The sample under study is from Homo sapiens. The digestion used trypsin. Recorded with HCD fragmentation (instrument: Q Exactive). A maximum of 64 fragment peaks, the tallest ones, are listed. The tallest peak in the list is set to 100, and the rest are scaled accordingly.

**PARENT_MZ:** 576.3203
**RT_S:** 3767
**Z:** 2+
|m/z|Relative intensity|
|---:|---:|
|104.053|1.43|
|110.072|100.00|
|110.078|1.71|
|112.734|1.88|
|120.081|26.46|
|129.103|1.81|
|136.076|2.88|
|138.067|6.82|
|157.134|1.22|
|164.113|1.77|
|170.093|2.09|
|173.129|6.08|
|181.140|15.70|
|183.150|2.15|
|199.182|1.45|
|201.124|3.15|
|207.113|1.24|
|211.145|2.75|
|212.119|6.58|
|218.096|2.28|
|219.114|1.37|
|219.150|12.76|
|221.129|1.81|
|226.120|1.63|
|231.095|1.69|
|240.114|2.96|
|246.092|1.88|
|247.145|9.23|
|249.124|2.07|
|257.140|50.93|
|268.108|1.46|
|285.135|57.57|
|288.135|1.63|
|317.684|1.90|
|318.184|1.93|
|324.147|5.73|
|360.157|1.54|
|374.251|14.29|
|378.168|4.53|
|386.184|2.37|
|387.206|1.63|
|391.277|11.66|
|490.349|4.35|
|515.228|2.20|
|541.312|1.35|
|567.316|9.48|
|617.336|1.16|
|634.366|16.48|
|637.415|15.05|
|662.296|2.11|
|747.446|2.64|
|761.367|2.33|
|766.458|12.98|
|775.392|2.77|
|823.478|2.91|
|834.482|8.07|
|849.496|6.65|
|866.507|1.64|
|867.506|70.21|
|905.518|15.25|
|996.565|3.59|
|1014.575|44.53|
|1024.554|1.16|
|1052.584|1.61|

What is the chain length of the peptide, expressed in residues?
The peptide is 9 residues long.

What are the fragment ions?
181.14: y1 +R(+6); 391.28: y3 +PL; 490.35: y4 +V; 637.42: y5 +F; 766.46: y6 +E; 867.51: y7 +T; 1014.58: y8 +F; 285.14: b2 +HF; 386.18: b3 +T; 515.23: b4 +E; 662.30: b5 +F; 761.37: b6 +V; 164.11: y1-17; 374.25: y3-17; 849.50: y7-18; 996.57: y8-18; 257.14: a2; 567.32: parent-18^2+; 183.15: internal-PL-28; 211.15: internal-PL; 219.15: internal-FV-28; 221.13: internal-FT-28; 247.15: internal-FV; 249.12: internal-FT; 360.16: internal-FTE-18; 378.17: internal-FTE; 110.07: imm. H; 120.08: imm. F

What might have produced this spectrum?
HFTEFVPLR(+6)
Estimated confidence: 99%